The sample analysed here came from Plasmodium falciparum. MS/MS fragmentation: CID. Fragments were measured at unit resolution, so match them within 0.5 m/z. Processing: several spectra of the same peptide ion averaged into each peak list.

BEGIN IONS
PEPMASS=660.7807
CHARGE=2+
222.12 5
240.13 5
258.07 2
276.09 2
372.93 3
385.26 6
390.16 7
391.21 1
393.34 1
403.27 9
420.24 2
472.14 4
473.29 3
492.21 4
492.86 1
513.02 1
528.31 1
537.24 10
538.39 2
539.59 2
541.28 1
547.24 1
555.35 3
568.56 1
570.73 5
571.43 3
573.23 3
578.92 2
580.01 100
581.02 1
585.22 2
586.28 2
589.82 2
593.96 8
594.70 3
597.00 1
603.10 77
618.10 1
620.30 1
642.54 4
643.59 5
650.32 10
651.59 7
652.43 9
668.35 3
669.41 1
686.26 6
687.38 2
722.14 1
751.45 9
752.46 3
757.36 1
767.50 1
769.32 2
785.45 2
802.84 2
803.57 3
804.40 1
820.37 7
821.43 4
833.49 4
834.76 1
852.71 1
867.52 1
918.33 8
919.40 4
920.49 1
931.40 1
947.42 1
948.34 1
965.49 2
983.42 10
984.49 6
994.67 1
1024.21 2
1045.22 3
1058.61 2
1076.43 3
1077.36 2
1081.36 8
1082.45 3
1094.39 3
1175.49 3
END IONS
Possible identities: {"Q[Gln->pyro-Glu]KYS[Phospho]TLM[Oxidation]NEK": "75%", "Q[Gln->pyro-Glu]KYST[Phospho]LM[Oxidation]NEK": "20%"}
Same sequence; the site is what is uncertain.
Peak labels, taking the likeliest candidate: 222.12 b2-H2O, 240.13 b2, 385.26 b3-H2O, 390.16 y3, 391.21 y3 iso1, 403.27 b3, 472.14 b4-H3PO4, 492.21 y8-H3PO4^2, 537.24 y4, 538.39 y4 iso1, 573.23 b5-H3PO4, 650.32 y5, 686.26 b6-H3PO4, 687.38 b6-H3PO4 iso1, 751.45 y6, 752.46 y6 iso1, 820.37 y7-H3PO4, 821.43 y7-H3PO4 iso1, 833.49 b7-H3PO4, 918.33 y7, 919.40 y7 iso1, 947.42 b8-H3PO4, 983.42 y8-H3PO4, 984.49 y8-H3PO4 iso1, 1076.43 b9-H3PO4, 1077.36 b9-H3PO4 iso1, 1081.36 y8, 1082.45 y8 iso1